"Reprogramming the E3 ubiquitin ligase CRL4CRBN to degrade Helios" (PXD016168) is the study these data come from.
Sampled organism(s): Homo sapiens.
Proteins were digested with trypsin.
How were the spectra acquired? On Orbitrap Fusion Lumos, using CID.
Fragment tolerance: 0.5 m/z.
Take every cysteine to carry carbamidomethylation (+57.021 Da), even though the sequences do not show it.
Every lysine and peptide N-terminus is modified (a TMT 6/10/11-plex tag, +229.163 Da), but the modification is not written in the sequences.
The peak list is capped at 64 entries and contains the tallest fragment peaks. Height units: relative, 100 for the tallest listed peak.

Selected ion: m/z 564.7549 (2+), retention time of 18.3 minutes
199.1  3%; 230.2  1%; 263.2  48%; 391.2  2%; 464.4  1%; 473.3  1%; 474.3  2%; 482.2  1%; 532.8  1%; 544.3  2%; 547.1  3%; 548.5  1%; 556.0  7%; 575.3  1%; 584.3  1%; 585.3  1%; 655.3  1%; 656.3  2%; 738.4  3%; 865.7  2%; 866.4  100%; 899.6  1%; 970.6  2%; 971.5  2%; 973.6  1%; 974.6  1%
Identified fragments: 263.2 -> y2, 391.2 -> y3, 556.0 -> p-H2O++, 738.4 -> b4, 866.4 -> b5
Best match: NACYQPM[+15.9949]
Match probability: 90%
Runners-up: none in contention
Theoretical neutral mass: 1127.4943 Da; Matched intensity: 83%; Backbone bonds with an ion: 2 of 6; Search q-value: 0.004; Cleavage: one end was not made by the enzyme; Order not shown by the fragments: N1-Y4, P6-M7